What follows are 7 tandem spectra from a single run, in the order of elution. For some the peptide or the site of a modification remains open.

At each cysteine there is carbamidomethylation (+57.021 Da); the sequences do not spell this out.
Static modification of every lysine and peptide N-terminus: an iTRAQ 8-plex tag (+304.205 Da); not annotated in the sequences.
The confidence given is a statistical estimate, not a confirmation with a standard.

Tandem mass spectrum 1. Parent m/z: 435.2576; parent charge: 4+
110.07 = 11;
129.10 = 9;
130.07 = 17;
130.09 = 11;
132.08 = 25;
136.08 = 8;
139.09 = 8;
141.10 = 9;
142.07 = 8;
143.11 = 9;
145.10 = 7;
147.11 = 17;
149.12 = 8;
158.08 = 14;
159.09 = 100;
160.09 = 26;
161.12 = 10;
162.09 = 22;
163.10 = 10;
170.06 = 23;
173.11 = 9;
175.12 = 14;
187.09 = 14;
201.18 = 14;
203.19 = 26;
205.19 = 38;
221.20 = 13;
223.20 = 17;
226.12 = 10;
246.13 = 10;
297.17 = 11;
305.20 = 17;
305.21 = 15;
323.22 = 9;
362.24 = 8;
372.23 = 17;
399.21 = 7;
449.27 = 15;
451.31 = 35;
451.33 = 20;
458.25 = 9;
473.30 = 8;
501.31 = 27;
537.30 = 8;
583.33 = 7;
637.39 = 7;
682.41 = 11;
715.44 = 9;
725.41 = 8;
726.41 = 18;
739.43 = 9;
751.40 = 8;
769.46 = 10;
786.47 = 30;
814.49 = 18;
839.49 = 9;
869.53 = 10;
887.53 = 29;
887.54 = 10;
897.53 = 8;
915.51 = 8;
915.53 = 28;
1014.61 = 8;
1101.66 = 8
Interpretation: GRPQATVSWK (prob. 0.70)
Ions assigned:
b_1	362.24
b_4 2+	372.23
b_5	814.49
b_6	915.53
b_7	1014.61
b_2-NH3	501.31
b_6-H2O	897.53
b_6-H2O 2+	449.27
a_6	887.54
imm(W)	159.09

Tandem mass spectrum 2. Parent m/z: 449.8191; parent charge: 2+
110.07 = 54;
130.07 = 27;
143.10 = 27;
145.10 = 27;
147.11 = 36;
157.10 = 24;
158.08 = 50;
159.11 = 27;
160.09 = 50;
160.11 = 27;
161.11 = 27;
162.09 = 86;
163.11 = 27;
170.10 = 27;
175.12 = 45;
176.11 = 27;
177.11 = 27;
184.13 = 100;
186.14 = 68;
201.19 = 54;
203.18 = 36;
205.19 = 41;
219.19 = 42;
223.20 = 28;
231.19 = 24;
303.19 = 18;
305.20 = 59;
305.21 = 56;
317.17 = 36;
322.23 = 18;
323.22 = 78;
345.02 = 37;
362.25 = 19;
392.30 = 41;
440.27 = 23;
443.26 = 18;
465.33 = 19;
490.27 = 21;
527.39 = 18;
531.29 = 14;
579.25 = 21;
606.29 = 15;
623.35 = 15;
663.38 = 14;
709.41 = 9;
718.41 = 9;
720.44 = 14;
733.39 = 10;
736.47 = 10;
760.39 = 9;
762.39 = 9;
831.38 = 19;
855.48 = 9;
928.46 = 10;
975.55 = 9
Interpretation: none found

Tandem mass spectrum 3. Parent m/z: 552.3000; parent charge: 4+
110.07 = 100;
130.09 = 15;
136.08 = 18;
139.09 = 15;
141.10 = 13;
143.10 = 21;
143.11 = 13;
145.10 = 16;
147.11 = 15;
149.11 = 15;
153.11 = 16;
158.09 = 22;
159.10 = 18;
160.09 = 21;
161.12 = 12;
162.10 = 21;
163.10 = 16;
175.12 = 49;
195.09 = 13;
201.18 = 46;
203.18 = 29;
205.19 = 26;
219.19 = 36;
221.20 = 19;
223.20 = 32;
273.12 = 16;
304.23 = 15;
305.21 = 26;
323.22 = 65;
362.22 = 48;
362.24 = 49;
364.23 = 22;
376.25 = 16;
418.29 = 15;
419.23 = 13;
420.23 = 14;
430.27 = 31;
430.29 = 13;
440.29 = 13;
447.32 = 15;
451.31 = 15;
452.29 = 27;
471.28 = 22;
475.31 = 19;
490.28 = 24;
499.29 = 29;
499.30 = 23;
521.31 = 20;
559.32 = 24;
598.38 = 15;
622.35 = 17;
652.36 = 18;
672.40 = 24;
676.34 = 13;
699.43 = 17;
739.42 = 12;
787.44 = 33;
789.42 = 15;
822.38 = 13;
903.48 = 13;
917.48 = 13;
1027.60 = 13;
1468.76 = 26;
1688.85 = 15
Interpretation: VNYFLSFQM(+15.99)GTFK (prob. 0.25)
Ions assigned:
y_1	451.31
y_2	598.38
y_3	699.43
y_5	903.48
y_11	1688.85
y_4-NH3	739.42

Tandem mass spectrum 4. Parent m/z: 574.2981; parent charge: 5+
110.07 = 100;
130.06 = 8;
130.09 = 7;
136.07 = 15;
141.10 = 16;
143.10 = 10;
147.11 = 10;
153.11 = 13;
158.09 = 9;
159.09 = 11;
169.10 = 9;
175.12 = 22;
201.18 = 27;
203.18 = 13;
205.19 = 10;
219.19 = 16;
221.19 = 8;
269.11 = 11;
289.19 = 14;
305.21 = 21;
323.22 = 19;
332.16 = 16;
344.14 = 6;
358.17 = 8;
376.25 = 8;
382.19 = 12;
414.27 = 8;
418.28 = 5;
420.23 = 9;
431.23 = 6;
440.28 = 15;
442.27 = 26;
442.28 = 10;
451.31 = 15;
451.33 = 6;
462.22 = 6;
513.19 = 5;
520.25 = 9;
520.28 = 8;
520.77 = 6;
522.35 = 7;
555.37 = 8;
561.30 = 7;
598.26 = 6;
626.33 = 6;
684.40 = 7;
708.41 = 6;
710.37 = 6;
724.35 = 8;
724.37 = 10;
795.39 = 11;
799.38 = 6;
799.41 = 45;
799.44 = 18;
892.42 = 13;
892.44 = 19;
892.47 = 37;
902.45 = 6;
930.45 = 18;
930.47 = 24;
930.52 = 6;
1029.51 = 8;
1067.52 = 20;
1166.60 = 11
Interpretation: unassigned

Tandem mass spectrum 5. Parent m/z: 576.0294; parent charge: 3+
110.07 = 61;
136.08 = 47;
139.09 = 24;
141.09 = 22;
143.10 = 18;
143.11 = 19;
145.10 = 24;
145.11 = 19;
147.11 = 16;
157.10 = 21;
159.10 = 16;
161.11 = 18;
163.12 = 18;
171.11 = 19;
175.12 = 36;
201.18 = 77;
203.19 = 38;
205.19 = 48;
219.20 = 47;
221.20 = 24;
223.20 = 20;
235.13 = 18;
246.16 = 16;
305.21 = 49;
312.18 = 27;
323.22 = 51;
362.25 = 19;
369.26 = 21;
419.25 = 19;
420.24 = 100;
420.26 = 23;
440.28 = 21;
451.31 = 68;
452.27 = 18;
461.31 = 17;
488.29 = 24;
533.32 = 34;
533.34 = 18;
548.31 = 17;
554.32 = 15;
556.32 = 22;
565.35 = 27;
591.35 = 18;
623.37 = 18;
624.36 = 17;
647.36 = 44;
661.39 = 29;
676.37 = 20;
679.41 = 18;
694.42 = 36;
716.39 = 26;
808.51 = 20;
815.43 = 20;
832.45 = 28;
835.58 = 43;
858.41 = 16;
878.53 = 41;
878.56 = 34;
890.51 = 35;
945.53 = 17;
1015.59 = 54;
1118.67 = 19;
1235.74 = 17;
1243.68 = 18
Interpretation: not identified

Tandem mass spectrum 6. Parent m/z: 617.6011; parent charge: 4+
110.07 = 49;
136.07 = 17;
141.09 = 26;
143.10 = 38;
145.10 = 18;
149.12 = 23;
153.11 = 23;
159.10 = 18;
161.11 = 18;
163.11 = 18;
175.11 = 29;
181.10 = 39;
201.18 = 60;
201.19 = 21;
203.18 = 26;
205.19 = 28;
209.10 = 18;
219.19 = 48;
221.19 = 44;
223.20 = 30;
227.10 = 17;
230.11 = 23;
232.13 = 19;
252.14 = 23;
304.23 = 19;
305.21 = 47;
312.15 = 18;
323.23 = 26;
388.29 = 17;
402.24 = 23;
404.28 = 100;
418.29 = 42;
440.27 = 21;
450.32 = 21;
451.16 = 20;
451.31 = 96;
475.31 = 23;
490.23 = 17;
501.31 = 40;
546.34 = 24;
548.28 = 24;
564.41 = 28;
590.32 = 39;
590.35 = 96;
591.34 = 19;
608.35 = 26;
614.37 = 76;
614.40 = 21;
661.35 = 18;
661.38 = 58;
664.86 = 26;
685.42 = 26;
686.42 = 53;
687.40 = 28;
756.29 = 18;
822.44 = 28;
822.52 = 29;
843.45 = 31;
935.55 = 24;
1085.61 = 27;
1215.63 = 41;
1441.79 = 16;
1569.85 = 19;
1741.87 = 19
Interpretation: no peptide assigned

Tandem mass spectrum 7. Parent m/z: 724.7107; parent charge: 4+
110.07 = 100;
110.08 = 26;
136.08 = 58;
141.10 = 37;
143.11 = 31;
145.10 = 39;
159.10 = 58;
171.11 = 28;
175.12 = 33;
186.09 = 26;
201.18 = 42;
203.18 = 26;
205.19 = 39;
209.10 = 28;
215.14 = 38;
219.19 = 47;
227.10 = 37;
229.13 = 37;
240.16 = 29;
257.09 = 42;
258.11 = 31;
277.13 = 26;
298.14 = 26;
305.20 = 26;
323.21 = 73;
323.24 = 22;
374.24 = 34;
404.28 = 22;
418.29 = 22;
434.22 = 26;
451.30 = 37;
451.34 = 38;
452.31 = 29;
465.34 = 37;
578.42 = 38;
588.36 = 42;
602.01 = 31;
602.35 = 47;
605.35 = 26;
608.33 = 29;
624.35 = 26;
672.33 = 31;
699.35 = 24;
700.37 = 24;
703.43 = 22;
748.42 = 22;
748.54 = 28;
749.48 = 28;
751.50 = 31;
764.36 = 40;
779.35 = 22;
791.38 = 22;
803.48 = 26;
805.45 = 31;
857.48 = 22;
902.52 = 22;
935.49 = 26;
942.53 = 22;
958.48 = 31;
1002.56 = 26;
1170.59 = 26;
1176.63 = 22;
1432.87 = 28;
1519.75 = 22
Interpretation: no peptide assigned

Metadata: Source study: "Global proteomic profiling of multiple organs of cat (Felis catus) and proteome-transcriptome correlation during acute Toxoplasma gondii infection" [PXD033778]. The sample comes from Felis catus. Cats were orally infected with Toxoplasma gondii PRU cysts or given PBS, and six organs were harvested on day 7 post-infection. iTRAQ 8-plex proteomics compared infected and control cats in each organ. Conditions of this sample: time: 7 days post-infection. The protein sample was treated with trypsin for digestion. The instrument used was TripleTOF 5600.